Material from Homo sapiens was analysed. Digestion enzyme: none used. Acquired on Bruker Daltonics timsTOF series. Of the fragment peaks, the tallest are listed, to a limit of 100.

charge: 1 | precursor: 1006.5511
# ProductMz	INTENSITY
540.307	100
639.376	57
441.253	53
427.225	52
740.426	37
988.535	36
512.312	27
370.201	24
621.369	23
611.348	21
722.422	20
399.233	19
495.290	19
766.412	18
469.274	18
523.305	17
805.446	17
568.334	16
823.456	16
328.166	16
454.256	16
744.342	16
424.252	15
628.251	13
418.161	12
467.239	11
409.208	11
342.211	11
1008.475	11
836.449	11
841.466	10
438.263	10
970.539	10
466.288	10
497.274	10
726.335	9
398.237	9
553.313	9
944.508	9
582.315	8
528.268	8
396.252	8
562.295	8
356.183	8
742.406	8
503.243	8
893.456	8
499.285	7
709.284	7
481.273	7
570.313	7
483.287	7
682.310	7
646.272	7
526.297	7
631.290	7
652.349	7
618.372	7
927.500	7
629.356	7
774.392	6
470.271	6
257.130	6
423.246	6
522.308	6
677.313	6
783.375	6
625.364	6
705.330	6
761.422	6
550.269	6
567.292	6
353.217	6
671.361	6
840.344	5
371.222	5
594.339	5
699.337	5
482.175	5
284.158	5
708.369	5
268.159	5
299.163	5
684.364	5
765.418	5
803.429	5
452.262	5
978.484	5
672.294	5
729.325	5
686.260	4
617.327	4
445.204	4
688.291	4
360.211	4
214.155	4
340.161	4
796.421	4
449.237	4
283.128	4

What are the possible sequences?
AVAGAGIVTTF
Confidence: 0.99
Other candidates: nothing close

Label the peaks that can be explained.
214.155 a3
299.163 b4
342.211 a5
370.201 b5
371.222 internal GIVT
399.233 a6
409.208 b6-H2O
427.225 b6
449.237 y4-H2O
467.239 y4
512.312 a7
522.308 b7-H2O
540.307 b7
562.295 y5-H2O
621.369 b8-H2O
639.376 b8
708.369 y7
722.422 b9-H2O
740.426 b9
765.418 y8
823.456 b10-H2O
836.449 y9
841.466 b10
988.535 precursor-H2O